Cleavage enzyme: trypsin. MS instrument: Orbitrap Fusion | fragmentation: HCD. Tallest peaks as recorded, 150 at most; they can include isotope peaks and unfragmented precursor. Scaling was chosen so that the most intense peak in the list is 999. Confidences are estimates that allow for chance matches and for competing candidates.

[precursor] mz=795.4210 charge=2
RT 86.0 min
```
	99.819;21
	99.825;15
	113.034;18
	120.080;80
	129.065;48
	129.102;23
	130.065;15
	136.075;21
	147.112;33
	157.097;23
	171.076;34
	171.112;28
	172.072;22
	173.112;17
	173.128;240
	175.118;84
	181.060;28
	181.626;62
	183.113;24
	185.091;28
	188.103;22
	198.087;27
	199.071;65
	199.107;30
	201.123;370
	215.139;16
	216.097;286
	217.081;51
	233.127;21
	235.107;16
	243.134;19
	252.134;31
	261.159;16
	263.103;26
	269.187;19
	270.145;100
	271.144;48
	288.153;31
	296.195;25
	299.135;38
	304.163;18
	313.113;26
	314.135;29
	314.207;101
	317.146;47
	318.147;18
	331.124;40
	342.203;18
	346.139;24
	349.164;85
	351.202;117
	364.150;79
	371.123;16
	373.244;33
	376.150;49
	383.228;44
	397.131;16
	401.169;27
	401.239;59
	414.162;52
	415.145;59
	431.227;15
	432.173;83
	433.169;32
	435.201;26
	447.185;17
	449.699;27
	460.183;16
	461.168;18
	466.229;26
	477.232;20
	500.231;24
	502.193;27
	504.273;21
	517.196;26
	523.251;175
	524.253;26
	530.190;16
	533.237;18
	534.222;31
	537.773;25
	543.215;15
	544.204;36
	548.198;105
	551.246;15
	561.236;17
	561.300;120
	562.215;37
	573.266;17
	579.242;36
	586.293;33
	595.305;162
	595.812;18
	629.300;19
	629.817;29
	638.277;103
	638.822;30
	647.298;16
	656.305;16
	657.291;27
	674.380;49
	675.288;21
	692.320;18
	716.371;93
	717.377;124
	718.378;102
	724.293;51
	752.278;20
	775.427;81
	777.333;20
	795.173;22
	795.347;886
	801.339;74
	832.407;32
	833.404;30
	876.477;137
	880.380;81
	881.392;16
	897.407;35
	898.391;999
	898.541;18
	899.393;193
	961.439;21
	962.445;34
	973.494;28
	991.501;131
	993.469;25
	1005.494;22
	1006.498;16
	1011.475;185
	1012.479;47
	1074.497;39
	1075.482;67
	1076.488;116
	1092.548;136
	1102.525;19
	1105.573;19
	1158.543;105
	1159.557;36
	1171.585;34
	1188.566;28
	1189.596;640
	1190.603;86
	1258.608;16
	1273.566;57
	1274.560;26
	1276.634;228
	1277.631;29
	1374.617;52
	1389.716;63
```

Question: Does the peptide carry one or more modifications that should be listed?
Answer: Modifications to report: none.

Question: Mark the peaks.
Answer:
mz,ion
173.13,a2
175.12,y1
183.11,b2-H2O
201.12,b2
296.20,b3-H2O
304.16,y2
314.14,PTD internal
314.21,b3
373.24,a4
383.23,b4-H2O
401.17,SPTD internal
401.24,b4
504.27,y4
537.77,y10-H2O++
561.30,y5
586.29,y11-H2O++
595.31,y11++
595.81,y11++ isotope
629.82,y12-H2O++
638.82,y12++
674.38,y6
775.43,y7
876.48,y8
973.49,y9-H2O
991.50,y9
1092.55,y10
1171.59,y11-H2O
1189.60,y11
1190.60,y11 isotope
1276.63,y12
1277.63,y12 isotope
1389.72,y13

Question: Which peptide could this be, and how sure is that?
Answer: SLLSPTDTTLGSIER (0.99)